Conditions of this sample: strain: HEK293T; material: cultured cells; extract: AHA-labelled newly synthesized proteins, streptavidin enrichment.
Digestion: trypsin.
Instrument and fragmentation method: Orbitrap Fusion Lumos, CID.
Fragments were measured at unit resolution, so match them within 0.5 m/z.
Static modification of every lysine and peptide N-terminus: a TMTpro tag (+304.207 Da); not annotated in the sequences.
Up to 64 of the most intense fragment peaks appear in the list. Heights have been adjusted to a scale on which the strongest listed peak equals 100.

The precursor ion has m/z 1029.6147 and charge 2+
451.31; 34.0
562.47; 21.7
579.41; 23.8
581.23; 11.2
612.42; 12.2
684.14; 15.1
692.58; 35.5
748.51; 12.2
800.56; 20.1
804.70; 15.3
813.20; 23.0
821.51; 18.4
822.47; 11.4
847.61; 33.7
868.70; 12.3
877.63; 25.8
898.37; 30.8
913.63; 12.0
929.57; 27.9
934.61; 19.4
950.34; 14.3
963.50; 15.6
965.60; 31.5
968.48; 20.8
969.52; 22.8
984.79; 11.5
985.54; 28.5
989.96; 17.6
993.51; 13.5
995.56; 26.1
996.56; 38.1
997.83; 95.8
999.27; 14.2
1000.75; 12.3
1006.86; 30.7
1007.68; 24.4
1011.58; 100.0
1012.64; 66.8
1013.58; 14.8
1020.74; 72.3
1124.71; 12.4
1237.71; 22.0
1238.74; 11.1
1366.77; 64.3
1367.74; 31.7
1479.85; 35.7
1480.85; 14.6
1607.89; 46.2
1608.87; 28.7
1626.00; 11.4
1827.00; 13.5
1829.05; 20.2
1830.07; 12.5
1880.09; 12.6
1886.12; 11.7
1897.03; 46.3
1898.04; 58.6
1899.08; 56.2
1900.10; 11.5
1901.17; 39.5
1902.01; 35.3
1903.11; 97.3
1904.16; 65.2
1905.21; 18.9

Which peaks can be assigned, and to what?
  451.31 y1
  579.41 y2
  692.58 y3
  821.51 y4
  934.61 y5
  748.51 y7++
  813.20 y8++
  1124.71 b4
  1237.71 b5
  1479.85 b7
  1607.89 b8
  684.14 y6++ or b6++
  1366.77 b6 or y6
  1020.74 prec-H2O++
  822.47 y4 M+1
  1238.74 b5 M+1
  1480.85 b7 M+1
  1608.87 b8 M+1

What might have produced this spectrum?
EEEKLELQK
Match confidence: very strong

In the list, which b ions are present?
b4, b5, b7 and b8.

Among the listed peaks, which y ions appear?
y1, y2, y3, y4, y5, y7 and y8.

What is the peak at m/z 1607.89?
Peak at m/z 1607.89, assigned b8: the first 8 residues (EEEKLELQ), charge 1+.

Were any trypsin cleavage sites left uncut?
1, C-terminal to K4.